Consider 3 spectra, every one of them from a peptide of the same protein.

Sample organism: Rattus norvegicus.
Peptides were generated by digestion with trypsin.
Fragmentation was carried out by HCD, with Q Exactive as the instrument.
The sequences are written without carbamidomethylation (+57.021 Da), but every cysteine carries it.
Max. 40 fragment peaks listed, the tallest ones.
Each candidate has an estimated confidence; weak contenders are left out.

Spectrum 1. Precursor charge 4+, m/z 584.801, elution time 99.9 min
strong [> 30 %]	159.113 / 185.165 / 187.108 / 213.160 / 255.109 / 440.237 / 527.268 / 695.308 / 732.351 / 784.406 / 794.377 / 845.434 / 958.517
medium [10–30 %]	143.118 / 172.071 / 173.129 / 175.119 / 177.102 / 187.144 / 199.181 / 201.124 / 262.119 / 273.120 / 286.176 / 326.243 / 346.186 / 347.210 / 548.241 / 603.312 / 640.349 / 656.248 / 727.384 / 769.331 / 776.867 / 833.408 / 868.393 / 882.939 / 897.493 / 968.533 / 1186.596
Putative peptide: NGTISVVLGGDHSMAIGSISGHAR
Estimated confidence: firm, 99%
Labelled peaks: 159.113: SV-CO internal | 172.071: b2 | 173.129: IS-CO internal | 175.119: y1 | 185.165: VL-CO internal | 187.108: SV internal | 201.124: IS internal | 213.160: VL internal | 255.109: b3-H2O | 273.120: b3 | 286.176: SVV internal | 440.237: y4 | 527.268: y5 | 640.349: y6 | 727.384: y7 | 776.867: y16++ | 784.406: y8 | 833.408: y17++ | 882.939: y18++ | 897.493: y9 | 968.533: y10 | 1186.596: y12

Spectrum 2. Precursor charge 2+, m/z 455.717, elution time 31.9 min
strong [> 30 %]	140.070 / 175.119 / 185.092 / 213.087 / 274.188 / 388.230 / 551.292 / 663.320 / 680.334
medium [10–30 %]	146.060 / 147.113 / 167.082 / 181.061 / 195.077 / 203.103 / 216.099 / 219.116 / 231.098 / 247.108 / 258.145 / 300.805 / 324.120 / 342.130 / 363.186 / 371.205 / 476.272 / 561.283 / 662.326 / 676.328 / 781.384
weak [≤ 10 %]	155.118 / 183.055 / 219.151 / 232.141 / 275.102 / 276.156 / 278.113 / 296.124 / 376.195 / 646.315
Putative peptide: ETEYNVR
Estimated confidence: firm, 99%
Labelled peaks: 175.119: y1 | 203.103: a2 | 213.087: b2-H2O | 231.098: b2 | 274.188: y2 | 278.113: YN internal | 342.130: b3-H2O | 371.205: y3-NH3 | 388.230: y3 | 551.292: y4 | 662.326: y5-H2O | 663.320: y5-NH3 | 680.334: y5 | 781.384: y6

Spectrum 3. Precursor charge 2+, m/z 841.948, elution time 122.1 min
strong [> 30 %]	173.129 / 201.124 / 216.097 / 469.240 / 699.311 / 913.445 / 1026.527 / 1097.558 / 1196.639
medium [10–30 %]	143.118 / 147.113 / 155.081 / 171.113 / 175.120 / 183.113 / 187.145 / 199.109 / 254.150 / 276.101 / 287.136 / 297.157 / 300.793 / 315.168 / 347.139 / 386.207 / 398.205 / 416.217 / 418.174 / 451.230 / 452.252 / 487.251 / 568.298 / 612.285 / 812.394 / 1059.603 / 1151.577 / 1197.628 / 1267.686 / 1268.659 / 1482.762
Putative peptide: TVNTAVALTLSCFGTK
Estimated confidence: good, 90%
Labelled peaks: 143.118: AV-CO internal | 147.113: y1 | 171.113: AV internal | 173.129: a2 | 183.113: b2-H2O | 201.124: b2 | 216.097: NT internal | 287.136: NTA internal | 297.157: b3-H2O | 315.168: b3 | 386.207: VNTA internal | 398.205: b4-H2O | 416.217: b4 | 452.252: y4 | 469.240: b5-H2O | 487.251: b5 | 568.298: b6-H2O | 612.285: y5 | 699.311: y6 | 812.394: y7 | 913.445: y8 | 1026.527: y9 | 1097.558: y10 | 1196.639: y11 | 1267.686: y12 | 1482.762: y14

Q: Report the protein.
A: Arginase-1 (Arg1, P07824).

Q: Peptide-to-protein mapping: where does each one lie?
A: ETEYNVR (42-48), NGTISVVLGGDHSMAIGSISGHAR (90-113), TVNTAVALTLSCFGTK (292-307).

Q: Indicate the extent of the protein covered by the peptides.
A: covered=47; length=323 residues; coverage=15%